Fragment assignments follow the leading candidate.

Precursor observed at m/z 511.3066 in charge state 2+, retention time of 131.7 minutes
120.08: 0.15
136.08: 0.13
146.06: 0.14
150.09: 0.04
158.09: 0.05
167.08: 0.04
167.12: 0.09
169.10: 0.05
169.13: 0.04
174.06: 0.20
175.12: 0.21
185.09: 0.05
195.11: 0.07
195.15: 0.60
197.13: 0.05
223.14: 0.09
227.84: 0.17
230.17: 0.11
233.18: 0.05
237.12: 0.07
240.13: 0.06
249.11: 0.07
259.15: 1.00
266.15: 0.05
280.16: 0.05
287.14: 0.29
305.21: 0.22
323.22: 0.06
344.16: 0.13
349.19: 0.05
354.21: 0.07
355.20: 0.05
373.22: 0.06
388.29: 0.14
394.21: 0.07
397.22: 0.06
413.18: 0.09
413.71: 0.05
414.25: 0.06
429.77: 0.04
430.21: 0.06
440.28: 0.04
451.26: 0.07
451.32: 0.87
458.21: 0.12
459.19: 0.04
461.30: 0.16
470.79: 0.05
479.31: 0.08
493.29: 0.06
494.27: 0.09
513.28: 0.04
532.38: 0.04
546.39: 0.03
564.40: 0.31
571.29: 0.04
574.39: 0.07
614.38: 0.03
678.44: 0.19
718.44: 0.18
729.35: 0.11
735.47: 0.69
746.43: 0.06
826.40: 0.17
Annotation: a1 at 146.06, b1 at 174.06, a2 at 259.15, b2 at 287.14, whole tag at 305.21, b3 at 344.16, y1 at 451.32, b6 at 571.29, y4 at 678.44, y5-NH3 at 718.44, y5 at 735.47
Possible identities:
1. [Acetyl]-MLGGLGK[TMTpro]	65%
2. [Acetyl]-MLGGGLK[TMTpro]	30%
Two adjacent residues could be the other way round.

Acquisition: The sample derives from Homo sapiens. Conditions of this sample: method: TMTpro 18-plex, Orbitrap HCD MS2. The proteins had been digested by trypsin. Fragmentation used: HCD.